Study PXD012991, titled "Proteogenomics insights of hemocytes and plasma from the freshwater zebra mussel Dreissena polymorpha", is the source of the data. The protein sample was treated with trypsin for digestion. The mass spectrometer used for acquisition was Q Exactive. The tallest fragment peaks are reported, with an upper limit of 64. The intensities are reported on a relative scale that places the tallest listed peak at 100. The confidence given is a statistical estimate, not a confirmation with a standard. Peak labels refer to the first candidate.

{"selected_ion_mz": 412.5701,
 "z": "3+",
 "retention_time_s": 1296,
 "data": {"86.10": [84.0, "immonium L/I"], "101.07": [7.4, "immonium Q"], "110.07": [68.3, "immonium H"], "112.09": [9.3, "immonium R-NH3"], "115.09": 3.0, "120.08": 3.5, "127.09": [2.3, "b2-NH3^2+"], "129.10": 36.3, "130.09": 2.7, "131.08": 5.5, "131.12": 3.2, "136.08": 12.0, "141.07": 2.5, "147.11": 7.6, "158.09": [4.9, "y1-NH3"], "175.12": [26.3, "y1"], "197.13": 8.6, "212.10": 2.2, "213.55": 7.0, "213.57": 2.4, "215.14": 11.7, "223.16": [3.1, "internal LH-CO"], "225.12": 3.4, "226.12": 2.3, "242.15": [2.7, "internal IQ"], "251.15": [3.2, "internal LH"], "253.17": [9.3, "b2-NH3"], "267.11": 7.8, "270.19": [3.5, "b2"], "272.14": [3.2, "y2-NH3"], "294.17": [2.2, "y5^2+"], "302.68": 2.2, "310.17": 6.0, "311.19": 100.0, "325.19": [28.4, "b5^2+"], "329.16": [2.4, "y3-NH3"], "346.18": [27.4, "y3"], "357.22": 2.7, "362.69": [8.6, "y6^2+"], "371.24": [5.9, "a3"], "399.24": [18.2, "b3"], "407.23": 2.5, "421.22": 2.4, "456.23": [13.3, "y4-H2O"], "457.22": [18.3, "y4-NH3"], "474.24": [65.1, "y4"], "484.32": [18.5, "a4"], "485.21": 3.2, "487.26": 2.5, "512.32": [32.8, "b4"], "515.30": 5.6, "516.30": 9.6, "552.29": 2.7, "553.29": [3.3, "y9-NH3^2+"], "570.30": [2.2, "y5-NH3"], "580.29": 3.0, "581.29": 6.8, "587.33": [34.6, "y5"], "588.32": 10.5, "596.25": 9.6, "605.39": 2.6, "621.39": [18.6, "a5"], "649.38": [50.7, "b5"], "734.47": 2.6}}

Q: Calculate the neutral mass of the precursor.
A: From (m/z − 1.00728) × 3 we get 1234.688 Da.

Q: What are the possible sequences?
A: LRELHIQGNR (prob. 99%)

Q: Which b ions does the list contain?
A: b2, b3, b4 and b5.

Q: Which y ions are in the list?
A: y1, y3, y4, y5 and y6.

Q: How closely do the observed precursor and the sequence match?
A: The mass error is -0.8 ppm, as the calculated m/z is 412.5704.

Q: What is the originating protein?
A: Disease resistance R13L4/SHOC-2-like LRR domain-containing protein (DPMN_075627, A0A9D4BF28), residues 181 to 190.